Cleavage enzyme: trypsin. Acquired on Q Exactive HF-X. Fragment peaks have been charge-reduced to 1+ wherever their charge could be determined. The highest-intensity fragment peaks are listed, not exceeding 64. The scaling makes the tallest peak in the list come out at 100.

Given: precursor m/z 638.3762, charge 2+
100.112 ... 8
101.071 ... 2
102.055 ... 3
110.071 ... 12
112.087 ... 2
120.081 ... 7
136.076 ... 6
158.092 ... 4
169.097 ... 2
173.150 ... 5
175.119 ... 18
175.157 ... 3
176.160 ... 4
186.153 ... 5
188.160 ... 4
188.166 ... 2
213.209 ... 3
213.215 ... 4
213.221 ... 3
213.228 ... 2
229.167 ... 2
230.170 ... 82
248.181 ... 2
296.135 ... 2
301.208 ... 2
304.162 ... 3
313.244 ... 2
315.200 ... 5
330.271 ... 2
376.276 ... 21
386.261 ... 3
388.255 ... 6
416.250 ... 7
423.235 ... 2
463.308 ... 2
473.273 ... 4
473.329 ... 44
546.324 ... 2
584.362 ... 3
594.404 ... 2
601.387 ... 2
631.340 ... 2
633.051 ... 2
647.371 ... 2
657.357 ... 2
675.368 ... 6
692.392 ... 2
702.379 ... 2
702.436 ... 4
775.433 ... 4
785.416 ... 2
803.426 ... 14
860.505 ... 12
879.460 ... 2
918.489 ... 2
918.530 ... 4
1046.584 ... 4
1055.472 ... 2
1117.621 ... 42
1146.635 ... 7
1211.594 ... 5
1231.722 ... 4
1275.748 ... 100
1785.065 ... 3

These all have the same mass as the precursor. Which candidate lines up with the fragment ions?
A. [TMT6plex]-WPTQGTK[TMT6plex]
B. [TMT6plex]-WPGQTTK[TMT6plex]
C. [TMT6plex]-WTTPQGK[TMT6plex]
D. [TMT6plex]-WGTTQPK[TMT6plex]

Option: D; peptide: [TMT6plex]-WGTTQPK[TMT6plex]. The b and y ions that match come to 3 for A, 3 for B, 3 for C and 9 for D.

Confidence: 0.99
Annotation:
imm Q	101.07
whole tag	230.17
y1	376.28
a1	388.26
b1	416.25
b2	473.27
y2	473.33
a3	546.32
y3-NH3	584.36
y3	601.39
a4	647.37
b4-H2O	657.36
b4	675.37
y4	702.44
a5	775.43
b5-H2O	785.42
b5	803.43
y6	860.51
precursor	1275.75